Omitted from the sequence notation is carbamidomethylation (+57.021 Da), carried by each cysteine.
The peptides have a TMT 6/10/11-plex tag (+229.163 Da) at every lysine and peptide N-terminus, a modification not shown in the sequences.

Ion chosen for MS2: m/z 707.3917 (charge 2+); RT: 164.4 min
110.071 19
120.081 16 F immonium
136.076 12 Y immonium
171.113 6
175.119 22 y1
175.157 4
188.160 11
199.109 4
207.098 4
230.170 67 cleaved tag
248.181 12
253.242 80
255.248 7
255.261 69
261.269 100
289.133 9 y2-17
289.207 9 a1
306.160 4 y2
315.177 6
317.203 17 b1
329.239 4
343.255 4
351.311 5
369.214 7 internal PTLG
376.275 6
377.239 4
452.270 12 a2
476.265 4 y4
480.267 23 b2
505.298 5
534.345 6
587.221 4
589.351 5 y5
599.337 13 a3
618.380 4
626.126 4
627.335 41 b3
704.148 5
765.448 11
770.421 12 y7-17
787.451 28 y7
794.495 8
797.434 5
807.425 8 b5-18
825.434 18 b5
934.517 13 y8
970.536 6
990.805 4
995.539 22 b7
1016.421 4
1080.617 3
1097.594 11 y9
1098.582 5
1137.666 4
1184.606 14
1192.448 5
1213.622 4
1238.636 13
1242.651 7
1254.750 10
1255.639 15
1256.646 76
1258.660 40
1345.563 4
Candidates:
#1 SYFPTLGLMR: confident
Mods: only the fixed ones
Formula: C63[13C]4H105N14[15N]O16S
Theoretical neutral mass: 1412.7689 Da
Precursor mass error: -0.0 ppm
Intensity explained: 38%
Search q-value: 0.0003
From protein: Cytochrome b-c1 complex subunit 7 (MGAL_10B088253, A0A8B6FTK6)
Location: 71-80
Neutral mass: 1412.769 Da
Stretches of unproven order: P4-T5

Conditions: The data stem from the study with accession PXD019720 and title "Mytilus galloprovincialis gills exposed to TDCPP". Sample organism: Mytilus galloprovincialis. Mediterranean mussels were exposed for 7 and 28 days to seawater (control), an acetone solvent control, or 10 µg/L of the flame retardant TDCPP, and their gill proteomes were compared. Gill protein pools from the six treatments were labelled with TMT 6-plex, with one pool per treatment in each of three multiplexed experiments. Each experiment was split into eight high-pH reversed-phase fractions. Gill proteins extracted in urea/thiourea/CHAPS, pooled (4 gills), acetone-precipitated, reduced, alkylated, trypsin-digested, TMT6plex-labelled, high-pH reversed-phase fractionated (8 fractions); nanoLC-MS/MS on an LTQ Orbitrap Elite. Experimental condition: run type: fraction series; material: gills; mixed conditions: control, solvent control (acetone) and TDCPP 10 µg/L at 7 and 28 days; extract: high pH reversed-phase peptide fraction; fraction: fraction 8. The peptides come from proteins digested with trypsin. Instrument for these spectra: LTQ Orbitrap Elite.